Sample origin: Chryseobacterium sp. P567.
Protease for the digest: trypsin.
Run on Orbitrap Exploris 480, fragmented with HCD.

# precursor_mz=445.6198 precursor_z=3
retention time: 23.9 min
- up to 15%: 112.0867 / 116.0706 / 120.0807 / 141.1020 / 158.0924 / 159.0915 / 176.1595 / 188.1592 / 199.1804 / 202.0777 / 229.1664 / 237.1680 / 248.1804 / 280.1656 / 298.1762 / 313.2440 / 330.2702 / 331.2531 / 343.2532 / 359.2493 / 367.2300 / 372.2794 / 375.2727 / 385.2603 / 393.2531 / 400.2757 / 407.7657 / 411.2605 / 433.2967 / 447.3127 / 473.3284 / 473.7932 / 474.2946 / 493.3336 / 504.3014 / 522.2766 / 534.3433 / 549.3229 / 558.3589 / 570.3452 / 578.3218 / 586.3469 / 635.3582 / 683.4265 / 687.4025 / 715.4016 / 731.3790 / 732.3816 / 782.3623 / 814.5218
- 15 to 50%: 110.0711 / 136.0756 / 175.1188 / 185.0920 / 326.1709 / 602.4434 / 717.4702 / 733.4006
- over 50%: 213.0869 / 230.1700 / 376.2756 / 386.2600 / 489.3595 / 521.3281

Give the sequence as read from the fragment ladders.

The precursor's neutral mass is 1333.838 Da, given m/z 445.6198 and charge 3+.

Start at 19.018 (water plus a proton) and follow the y series from the C-terminus:
y1 376.2756: +357.2578 = K(+229.16)
y2 489.3595: +113.0839 = L/I
y3 602.4434: +113.0839 = L/I
y4 717.4702: +115.0268 = D
y5 814.5218: +97.0516 = P
Remainder from the last y ion to MH+: 520.32 = possibly K(+229.16) + Y (order not shown)

b series, N-terminal end first, starting from the mass of a proton (1.007):
b2 521.3281: +520.3208 = possibly K(+229.16) + Y (order not shown)
b4 733.4006: +212.0725 = possibly D + P (order not shown)
Delta mass, final b ion to full peptide (MH+ minus water): 583.43 = a gap (residues unknown)

The steps fix <520.3208>PDLLK[TMT6plex], where a mass stands for residues that they leave open. I and L are not distinguished.

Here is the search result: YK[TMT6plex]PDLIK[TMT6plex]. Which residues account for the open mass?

520.3208 Da is YK[TMT6plex], whose residues add up to 520.321.
The whole peptide comes to 1333.838 Da, against 1333.838 measured.

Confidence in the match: 85%
Alternatives: YK[TMT6plex]PDILK[TMT6plex] [10%]
Annotation, assuming the first:
- 376.2756: y1
- 489.3595: y2
- 602.4434: y3
- 717.4702: y4
- 814.5218: y5
- 407.7657: y5^2
- 521.3281: b2
- 733.4006: b4
- 359.2493: y1-NH3
- 504.3014: b2-NH3
- 715.4016: b4-H2O
- 493.3336: a2
- 185.0920: int PD-CO
- 213.0869: int PD
- 326.1709: int PDL
- 570.3452: int K[TMT6plex]PD
- 683.4265: int K[TMT6plex]PDL
- 136.0756: imm. Y
- 230.1700: tag ion